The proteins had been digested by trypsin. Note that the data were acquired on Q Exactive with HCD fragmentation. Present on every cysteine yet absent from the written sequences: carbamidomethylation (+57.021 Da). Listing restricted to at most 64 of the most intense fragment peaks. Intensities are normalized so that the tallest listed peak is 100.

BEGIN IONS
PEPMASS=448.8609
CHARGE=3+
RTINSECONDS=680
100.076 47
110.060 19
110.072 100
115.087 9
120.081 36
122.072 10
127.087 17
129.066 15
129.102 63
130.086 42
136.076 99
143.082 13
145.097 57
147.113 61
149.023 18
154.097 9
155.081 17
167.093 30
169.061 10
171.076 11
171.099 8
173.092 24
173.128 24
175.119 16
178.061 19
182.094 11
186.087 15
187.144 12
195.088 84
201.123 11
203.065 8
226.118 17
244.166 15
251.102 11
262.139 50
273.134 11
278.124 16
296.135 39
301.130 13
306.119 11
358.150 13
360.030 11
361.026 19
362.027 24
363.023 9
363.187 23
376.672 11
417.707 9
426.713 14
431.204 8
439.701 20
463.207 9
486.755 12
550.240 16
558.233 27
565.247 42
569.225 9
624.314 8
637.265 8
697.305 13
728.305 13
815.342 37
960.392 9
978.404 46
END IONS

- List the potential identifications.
  ATGHYSYDSTDK
Confidence: high

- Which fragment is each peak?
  {"110.072": "imm H", "136.076": "imm Y", "195.088": "int(GH)", "129.102": "y1-H2O", "147.113": "y1", "145.097": "a2", "262.139": "y2", "978.404": "y8", "130.086": "y1-NH3", "565.247": "y5", "296.135": "int(TGH)", "815.342": "y7", "167.093": "int(GH-CO)", "558.233": "y9^2", "173.092": "b2", "363.187": "y3", "155.081": "b2-H2O", "278.124": "int(TGH-H2O)", "358.150": "int(GHY)", "301.130": "int(HY)", "728.305": "y6", "273.134": "int(HY-CO)", "251.102": "int(YS)", "960.392": "y8-H2O", "637.265": "y11^2", "203.065": "int(DS)"}